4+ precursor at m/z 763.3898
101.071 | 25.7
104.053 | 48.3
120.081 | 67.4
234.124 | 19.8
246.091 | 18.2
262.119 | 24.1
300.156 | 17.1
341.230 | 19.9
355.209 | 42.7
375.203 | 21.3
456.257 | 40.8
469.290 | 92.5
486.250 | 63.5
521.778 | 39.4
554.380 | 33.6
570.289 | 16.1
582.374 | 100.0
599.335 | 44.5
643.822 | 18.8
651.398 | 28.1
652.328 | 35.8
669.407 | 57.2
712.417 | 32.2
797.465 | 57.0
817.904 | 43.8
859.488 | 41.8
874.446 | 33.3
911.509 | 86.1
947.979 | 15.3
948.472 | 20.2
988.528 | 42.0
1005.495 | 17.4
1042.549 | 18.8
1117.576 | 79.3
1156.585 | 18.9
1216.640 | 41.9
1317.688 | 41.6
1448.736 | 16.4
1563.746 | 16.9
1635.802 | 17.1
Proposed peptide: RIAQLSQNMNFLADMTVEEFLIMHAK
Confidence: almost certain
Lower-ranked matches: nothing close
Mods: none
Formula: C134H216N36O39S3
Theoretical neutral mass: 3049.5188 Da
Precursor error: +3.7 ppm
Matched intensity: 98%
Source protein: ABC transporter ATPase subunit (MMP0272, Q6M0J8)
Location: 82-107
Stretches of unproven order: R1-A3, H24-K26
Fragment ions: 101.071 [imm Q], 104.053 [imm M], 120.081 [imm F], 234.124 [int NF-CO], 246.091 [int NM], 262.119 [int NF], 300.156 [int LAD], 341.230 [b3+], 355.209 [y3+], 375.203 [int NFL], 456.257 [b8++], 469.290 [b4+], 486.250 [y4+], 521.778 [b9++], 554.380 [a5+], 570.289 [b10-NH3++], 582.374 [b5+], 599.335 [y5+], 643.822 [b11-NH3++], 651.398 [b6-H2O+], 652.328 [b11++], 669.407 [b6+], 712.417 [y6+], 797.465 [b7+], 817.904 [y14++], 859.488 [y7+], 874.446 [y15++], 911.509 [b8+], 947.979 [y16++], 948.472 [y16++ M+1], 988.528 [y8+], 1042.549 [b9+], 1117.576 [y9+], 1156.585 [b10+], 1216.640 [y10+], 1317.688 [y11+], 1448.736 [y12+], 1563.746 [y13+]

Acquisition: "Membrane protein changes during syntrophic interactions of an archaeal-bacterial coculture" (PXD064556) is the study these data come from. The study covers Nitratidesulfovibrio vulgaris str. Hildenborough and Methanococcus maripaludis S2. The sample: treatment: monoculture; material: whole cells; medium: CCMA medium, anaerobic, 37 °C; time: stationary phase. Proteolytic enzyme: trypsin. Instrument: Orbitrap Exploris 480; fragmentation: HCD.